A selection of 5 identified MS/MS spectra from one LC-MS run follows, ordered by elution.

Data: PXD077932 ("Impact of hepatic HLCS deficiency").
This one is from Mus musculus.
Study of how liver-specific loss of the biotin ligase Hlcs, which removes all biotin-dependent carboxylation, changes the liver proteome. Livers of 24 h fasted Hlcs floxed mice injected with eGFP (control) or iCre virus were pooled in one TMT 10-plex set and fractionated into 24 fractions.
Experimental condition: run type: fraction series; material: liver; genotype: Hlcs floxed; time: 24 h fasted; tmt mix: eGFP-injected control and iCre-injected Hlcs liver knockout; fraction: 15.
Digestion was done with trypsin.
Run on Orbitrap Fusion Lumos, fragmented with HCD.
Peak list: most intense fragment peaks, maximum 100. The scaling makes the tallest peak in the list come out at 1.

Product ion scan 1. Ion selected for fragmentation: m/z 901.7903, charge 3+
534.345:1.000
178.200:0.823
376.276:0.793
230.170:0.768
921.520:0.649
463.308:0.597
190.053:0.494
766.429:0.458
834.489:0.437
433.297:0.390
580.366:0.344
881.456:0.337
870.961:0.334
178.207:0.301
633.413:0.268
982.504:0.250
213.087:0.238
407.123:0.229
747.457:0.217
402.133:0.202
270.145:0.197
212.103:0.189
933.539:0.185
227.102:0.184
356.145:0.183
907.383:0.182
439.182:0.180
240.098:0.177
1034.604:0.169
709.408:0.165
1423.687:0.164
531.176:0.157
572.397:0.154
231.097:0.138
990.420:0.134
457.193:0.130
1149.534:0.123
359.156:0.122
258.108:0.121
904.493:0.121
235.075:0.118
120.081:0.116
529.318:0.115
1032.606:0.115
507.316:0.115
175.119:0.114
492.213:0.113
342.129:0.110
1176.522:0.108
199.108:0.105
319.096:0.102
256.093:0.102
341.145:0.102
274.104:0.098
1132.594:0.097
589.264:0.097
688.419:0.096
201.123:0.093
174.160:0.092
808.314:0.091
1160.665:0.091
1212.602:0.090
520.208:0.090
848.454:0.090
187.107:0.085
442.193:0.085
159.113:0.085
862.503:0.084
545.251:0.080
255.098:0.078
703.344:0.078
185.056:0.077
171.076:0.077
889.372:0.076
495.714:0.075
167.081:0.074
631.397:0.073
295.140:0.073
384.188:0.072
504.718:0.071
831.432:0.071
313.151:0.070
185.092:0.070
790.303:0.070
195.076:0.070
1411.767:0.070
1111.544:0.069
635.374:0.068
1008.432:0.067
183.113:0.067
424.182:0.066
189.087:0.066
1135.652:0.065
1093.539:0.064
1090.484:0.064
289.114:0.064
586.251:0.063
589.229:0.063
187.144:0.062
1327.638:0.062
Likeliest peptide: M[+15.9949]SGDLSSNVTVSVTSSTISSNVASK[+229.1629] - confident
Intensity explained: 38%
Protein match: Keratin, type II cytoskeletal 2 epidermal (KRT2, P35908)
Observed mass: 2702.349 Da
Peak assignments: 171.076 -> b2-CH4SO; 230.170 -> cleaved tag; 235.075 -> b2; 289.114 -> internal SSN; 376.276 -> y1; 407.123 -> b4; 463.308 -> y2; 492.213 -> a5; 520.208 -> b5; 534.345 -> y3; 589.229 -> b6-H2O; 633.413 -> y4; 747.457 -> y5; 790.303 -> b8-H2O; 808.314 -> b8; 834.489 -> y6; 889.372 -> b9-H2O; 904.493 -> y7-NH3; 907.383 -> b9; 921.520 -> y7; 990.420 -> b10-H2O; 1008.432 -> b10; 1034.604 -> y8; 1135.652 -> y9; 1176.522 -> b12-H2O

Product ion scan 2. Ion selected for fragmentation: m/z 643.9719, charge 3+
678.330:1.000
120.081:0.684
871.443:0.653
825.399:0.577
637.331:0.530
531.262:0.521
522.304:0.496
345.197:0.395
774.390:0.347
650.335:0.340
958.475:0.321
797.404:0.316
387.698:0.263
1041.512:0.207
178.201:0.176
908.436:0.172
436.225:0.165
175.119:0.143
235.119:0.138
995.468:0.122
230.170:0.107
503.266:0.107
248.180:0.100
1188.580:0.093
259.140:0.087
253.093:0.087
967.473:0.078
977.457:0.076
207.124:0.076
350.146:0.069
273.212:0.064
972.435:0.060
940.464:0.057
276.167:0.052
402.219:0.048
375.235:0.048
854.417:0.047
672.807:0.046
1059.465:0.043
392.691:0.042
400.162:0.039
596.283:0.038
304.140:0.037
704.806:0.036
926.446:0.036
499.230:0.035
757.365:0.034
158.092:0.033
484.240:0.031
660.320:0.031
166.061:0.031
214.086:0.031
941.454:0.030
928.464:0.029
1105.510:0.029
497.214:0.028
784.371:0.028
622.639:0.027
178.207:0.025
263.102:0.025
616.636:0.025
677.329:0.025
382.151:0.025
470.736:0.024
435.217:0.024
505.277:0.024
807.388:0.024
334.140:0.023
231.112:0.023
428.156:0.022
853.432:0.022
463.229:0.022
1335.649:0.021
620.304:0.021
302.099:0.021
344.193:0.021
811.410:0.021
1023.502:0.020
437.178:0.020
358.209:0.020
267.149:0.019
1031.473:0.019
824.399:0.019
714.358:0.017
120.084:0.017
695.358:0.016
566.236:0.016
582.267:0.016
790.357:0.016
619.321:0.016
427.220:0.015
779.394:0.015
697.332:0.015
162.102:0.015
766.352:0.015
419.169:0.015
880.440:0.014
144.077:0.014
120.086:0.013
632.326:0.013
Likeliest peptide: [+229.1629]-N[+0.9840]GEFFM[+15.9949]SPHDFVTR - confident
Intensity explained: 87%
Protein match: Electrogenic aspartate/glutamate antiporter SLC25A13, mitochondrial (Slc25a13, Q9QXX4)
Observed mass: 1928.894 Da
Peak assignments: 120.081 -> immonium F; 158.092 -> y1-NH3; 175.119 -> y1; 207.124 -> internal PH-CO; 230.170 -> cleaved tag; 235.119 -> internal PH; 253.093 -> internal HD; 259.140 -> y2-NH3; 263.102 -> internal DF; 276.167 -> y2; 334.140 -> internal GEF; 345.197 -> b1; 350.146 -> internal PHD; 358.209 -> y3-NH3; 375.235 -> y3; 387.698 -> y6++; 400.162 -> internal HDF; 402.219 -> b2; 427.220 -> y7-H2O++; 436.225 -> y7++; 437.178 -> internal SPHD; 470.736 -> y8-H2O++; 497.214 -> internal PHDF; 499.230 -> internal HDFV; 503.266 -> a3; 505.277 -> y4-NH3; 522.304 -> y4; 531.262 -> b3; 596.283 -> internal PHDFV; 619.321 -> y5-H2O; 620.304 -> y5-NH3; 622.639 -> prec-CH4SO+++; 637.331 -> y5; 650.335 -> a4; 660.320 -> b4-H2O; 678.330 -> b4; 697.332 -> internal PHDFVT; 704.806 -> b10++; 757.365 -> y6-NH3; 774.390 -> y6; 797.404 -> a5; 807.388 -> b5-H2O; 825.399 -> b5; 853.432 -> y7-H2O; 854.417 -> y7-NH3; 871.443 -> y7; 908.436 -> b6-CH4SO; 940.464 -> y8-H2O; 941.454 -> y8-NH3; 958.475 -> y8; 972.435 -> b6; 995.468 -> b7-CH4SO; 1031.473 -> a7; 1041.512 -> y9-CH4SO; 1059.465 -> b7; 1105.510 -> y9; 1188.580 -> y10-CH4SO; 1335.649 -> y11-CH4SO

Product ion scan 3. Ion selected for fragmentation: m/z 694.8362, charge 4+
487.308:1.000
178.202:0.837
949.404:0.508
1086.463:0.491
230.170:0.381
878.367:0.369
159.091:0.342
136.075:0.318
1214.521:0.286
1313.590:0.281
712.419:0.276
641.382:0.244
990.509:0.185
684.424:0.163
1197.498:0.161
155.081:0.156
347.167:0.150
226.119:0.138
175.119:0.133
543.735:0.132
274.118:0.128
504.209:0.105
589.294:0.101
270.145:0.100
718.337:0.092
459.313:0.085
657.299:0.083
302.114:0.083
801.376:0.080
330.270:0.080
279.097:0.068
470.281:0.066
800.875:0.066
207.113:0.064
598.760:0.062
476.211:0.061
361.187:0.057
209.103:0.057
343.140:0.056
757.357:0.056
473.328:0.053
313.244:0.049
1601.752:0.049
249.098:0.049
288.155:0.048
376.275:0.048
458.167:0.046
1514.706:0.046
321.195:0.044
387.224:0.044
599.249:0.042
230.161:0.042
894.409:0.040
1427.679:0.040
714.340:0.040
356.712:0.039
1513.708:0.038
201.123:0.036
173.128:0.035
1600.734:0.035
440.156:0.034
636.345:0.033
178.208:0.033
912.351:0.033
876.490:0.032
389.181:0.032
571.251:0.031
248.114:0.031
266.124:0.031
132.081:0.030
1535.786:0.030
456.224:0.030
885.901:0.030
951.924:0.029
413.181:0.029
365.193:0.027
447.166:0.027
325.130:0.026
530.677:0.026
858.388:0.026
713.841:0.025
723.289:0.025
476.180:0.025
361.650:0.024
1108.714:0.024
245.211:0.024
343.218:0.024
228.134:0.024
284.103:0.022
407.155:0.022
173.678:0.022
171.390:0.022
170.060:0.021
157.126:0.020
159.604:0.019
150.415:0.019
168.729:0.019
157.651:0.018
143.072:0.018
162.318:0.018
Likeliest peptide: K[+229.1629]EPGAYDWSSIVQHAC[+57.0215]ELEGDR - confident
Intensity explained: 77%
Protein match: Indolethylamine N-methyltransferase (Inmt, P40936)
Observed mass: 2775.316 Da
Peak assignments: 136.075 -> immonium Y; 155.081 -> internal PG; 159.091 -> immonium W; 173.128 -> internal SI-CO; 175.119 -> y1; 201.123 -> internal SI; 209.103 -> internal HA; 226.119 -> internal PGA; 228.134 -> internal VQ; 230.170 -> cleaved tag; 266.124 -> internal QH; 270.145 -> internal SSI-H2O; 274.118 -> internal WS; 279.097 -> internal YD; 288.155 -> internal SSI; 302.114 -> internal DW; 321.195 -> b4++; 330.270 -> a1; 347.167 -> y3; 356.712 -> b5++; 365.193 -> internal VQH; 387.224 -> internal SSIV; 389.181 -> internal PGAY; 407.155 -> internal GAYD; 459.313 -> a2; 470.281 -> b2-NH3; 476.180 -> internal DWSS; 476.211 -> y4; 487.308 -> b2; 504.209 -> internal PGAYD; 543.735 -> y9++; 589.294 -> y5; 598.760 -> y10-H2O++; 599.249 -> y10-NH3++; 641.382 -> b4; 657.299 -> y11++; 684.424 -> a5; 712.419 -> b5; 713.841 -> y12++; 714.340 -> y12++ iso1; 718.337 -> y6; 757.357 -> y13++; 800.875 -> y14++; 801.376 -> y14++ iso1; 878.367 -> y7; 949.404 -> y8; 990.509 -> b7; 1086.463 -> y9; 1197.498 -> y10-NH3; 1214.521 -> y10; 1313.590 -> y11; 1513.708 -> y13; 1514.706 -> y13 iso1; 1600.734 -> y14

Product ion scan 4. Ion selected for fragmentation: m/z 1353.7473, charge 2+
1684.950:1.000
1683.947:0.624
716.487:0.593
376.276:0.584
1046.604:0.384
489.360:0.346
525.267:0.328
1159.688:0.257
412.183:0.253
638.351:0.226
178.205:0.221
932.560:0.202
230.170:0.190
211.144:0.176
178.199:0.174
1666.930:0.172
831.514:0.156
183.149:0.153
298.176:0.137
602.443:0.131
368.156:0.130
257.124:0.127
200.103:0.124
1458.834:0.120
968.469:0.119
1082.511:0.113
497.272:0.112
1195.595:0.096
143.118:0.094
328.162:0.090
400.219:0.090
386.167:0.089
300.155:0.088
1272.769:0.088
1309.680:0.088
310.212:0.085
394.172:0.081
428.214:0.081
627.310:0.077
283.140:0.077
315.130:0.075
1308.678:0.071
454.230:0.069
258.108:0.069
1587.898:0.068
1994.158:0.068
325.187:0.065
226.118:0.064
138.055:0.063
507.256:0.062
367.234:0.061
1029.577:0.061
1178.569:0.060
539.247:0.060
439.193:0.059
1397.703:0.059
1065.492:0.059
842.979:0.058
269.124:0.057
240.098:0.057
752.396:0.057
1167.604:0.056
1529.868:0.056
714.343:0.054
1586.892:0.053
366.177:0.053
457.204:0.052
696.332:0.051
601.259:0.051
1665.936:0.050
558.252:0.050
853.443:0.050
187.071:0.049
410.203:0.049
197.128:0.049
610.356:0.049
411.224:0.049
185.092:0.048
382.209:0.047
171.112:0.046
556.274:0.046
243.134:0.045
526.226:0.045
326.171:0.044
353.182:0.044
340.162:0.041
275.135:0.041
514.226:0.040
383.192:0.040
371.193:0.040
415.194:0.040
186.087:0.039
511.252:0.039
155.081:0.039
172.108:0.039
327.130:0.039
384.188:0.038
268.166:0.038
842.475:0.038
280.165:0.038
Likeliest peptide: GIEGAQASPLVPGAGEIINTDNIIK[+229.1629] - confident
Intensity explained: 74%
Protein match: ATP-binding cassette sub-family D member 3 (Abcd3, P55096)
Observed mass: 2705.480 Da
Peak assignments: 143.118 -> a2; 155.081 -> internal PG; 171.112 -> b2; 172.108 -> internal AQ-CO; 183.149 -> internal PL-CO; 185.092 -> internal SP; 186.087 -> internal GAG; 187.071 -> internal EG; 197.128 -> internal VP; 200.103 -> internal AQ; 211.144 -> internal PL; 226.118 -> internal PGA; 230.170 -> cleaved tag; 240.098 -> internal EGA-H2O; 243.134 -> internal IE; 257.124 -> internal GAQ; 258.108 -> internal EGA; 280.165 -> internal SPL-H2O; 283.140 -> internal PGAG; 298.176 -> internal SPL; 300.155 -> b3; 310.212 -> internal PLV; 315.130 -> internal GAGE; 325.187 -> internal VPGA; 328.162 -> internal GAQA; 367.234 -> internal LVPG; 371.193 -> internal IEGA; 376.276 -> y1; 384.188 -> internal QASP; 386.167 -> internal EGAQ; 400.219 -> a5; 410.203 -> b5-H2O; 412.183 -> internal PGAGE; 428.214 -> b5; 489.360 -> y2; 525.267 -> internal PGAGEI; 539.247 -> b6-NH3; 556.274 -> b6; 602.443 -> y3; 627.310 -> b7; 696.332 -> b8-H2O; 714.343 -> b8; 716.487 -> y4; 831.514 -> y5; 842.475 -> y14++; 842.979 -> y14++ iso1; 932.560 -> y6; 1029.577 -> y7-NH3; 1046.604 -> y7; 1159.688 -> y8; 1272.769 -> y9; 1458.834 -> y11; 1529.868 -> y12; 1586.892 -> y13; 1587.898 -> y13 iso1; 1665.936 -> y14-H2O; 1666.930 -> y14-NH3; 1683.947 -> y14; 1684.950 -> y14 iso1

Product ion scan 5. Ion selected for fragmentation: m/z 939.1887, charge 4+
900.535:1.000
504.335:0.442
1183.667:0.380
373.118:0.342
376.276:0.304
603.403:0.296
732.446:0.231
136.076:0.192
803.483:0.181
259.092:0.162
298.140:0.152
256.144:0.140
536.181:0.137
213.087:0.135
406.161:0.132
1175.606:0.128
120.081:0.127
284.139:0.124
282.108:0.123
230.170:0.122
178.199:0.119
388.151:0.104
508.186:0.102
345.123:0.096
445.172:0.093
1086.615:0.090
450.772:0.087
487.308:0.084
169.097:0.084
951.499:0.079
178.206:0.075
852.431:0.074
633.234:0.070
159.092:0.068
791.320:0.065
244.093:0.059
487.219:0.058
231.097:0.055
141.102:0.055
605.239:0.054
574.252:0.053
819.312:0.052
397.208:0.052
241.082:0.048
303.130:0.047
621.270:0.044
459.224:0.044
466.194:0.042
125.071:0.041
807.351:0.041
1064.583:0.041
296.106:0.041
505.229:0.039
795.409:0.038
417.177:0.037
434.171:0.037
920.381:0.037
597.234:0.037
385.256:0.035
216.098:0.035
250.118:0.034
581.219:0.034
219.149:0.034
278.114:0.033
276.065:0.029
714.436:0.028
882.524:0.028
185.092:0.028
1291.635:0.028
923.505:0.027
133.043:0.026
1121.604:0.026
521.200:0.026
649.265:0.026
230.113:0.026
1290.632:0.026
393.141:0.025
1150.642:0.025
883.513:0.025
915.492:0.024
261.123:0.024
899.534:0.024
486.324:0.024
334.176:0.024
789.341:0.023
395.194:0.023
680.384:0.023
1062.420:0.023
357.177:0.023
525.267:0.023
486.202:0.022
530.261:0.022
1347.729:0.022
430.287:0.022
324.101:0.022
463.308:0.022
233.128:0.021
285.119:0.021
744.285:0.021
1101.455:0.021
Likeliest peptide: EEFVSSQMYSTNYDQILPDC[+57.0215]YPWPAEVQK[+229.1629] - probable
Intensity explained: 78%
Protein match: NADP-dependent malic enzyme (Me1, P06801)
Observed mass: 3752.726 Da
Peak assignments: 120.081 -> immonium F; 133.043 -> immonium C(cam); 136.076 -> immonium Y; 141.102 -> internal PA-CO; 159.092 -> immonium W; 169.097 -> internal PA; 185.092 -> internal PD-CO; 213.087 -> internal PD; 216.098 -> internal SQ; 230.170 -> cleaved tag; 231.097 -> a2; 233.128 -> internal YP-CO; 241.082 -> b2-H2O; 244.093 -> internal DQ; 250.118 -> internal NY-CO; 256.144 -> internal PW-CO; 259.092 -> b2; 261.123 -> internal YP; 276.065 -> internal DC[+57.0215]; 278.114 -> internal NY; 284.139 -> internal PW; 285.119 -> internal SSQ-H2O; 296.106 -> internal C[+57.0215]Y-CO; 298.140 -> internal PAE; 303.130 -> internal SSQ; 324.101 -> internal C[+57.0215]Y; 334.176 -> internal FVS; 357.177 -> internal DQI; 373.118 -> internal PDC[+57.0215]; 376.276 -> y1; 388.151 -> b3-H2O; 393.141 -> internal NYD; 397.208 -> internal PAEV; 406.161 -> b3; 434.171 -> internal SSQM; 450.772 -> y6++; 466.194 -> internal YSTN; 486.202 -> internal LPDC[+57.0215]; 486.324 -> y2-H2O; 487.219 -> b4-H2O; 487.308 -> y2-NH3; 504.335 -> y2; 505.229 -> b4; 521.200 -> internal NYDQ; 525.267 -> internal PAEVQ; 536.181 -> internal PDC[+57.0215]Y; 574.252 -> b5-H2O; 603.403 -> y3; 633.234 -> internal PDC[+57.0215]YP; 714.436 -> y4-H2O; 732.446 -> y4; 789.341 -> b7-H2O; 803.483 -> y5; 807.351 -> b7; 819.312 -> internal PDC[+57.0215]YPW; 882.524 -> y6-H2O; 883.513 -> y6-NH3; 900.535 -> y6; 920.381 -> b8-H2O; 1086.615 -> y7; 1101.455 -> b9; 1183.667 -> y8